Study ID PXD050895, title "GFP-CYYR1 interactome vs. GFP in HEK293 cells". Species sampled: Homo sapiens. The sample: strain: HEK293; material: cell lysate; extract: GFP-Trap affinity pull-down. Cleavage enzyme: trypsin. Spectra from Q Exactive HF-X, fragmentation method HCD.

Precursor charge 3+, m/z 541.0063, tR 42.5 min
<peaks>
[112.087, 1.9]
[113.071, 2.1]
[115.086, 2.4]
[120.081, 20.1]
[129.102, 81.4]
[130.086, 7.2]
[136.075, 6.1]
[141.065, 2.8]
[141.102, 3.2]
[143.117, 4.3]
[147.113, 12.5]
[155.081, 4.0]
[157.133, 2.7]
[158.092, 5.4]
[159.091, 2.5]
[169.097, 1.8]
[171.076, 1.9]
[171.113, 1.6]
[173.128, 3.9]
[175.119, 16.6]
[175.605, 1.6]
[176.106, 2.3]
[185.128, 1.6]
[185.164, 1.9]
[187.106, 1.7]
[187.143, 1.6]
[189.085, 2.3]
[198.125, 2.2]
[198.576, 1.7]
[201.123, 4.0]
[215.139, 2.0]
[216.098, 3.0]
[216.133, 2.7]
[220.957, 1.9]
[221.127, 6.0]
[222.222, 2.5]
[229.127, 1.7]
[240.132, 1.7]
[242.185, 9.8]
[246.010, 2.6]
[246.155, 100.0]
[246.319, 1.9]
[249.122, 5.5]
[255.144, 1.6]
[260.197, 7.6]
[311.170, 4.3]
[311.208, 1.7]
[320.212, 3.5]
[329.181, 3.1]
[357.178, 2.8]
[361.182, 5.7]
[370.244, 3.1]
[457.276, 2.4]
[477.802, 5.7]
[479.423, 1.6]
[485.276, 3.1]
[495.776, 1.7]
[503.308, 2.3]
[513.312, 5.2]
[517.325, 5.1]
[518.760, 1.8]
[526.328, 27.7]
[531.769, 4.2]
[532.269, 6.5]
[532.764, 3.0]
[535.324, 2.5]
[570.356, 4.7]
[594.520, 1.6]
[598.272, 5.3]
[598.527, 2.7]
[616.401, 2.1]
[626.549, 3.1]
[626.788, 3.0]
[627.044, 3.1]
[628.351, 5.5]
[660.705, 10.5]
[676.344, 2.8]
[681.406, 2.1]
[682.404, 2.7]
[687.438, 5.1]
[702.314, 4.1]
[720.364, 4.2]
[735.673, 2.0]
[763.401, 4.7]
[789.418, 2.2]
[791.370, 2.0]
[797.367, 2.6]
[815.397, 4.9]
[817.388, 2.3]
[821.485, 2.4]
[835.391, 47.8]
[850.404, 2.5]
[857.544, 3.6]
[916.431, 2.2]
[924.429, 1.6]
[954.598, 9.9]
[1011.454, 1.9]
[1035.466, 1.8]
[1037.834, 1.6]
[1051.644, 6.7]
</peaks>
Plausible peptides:
1. LKQSLPPGLAVKELK: 99%
Elemental formula: C75H133N19O20
Calculated mass: 1619.9974 Da
Matched intensity: 32%
Bond coverage: 11 of 14
Source protein: Large ribosomal subunit protein eL38 (RPL38, P63173)
Protein's organism: Homo sapiens
Neutral mass: 1619.997 Da
Order not shown by the fragments: L1-K2, V11-E13
Fragment matches:
- 129.10: y1-H2O+
- 130.09: y1-NH3+
- 147.11: y1+
- 242.19: b2+
- 260.20: y2+
- 370.24: b3+
- 457.28: b4+
- 477.80: y9++
- 503.31: b10++
- 526.33: y10++
- 535.32: prec-NH3+++
- 570.36: b5+
- 616.40: y5+
- 681.41: b13++
- 687.44: y6+
- 821.49: b8+
- 857.54: y8+
- 954.60: y9+
- 1051.64: y10+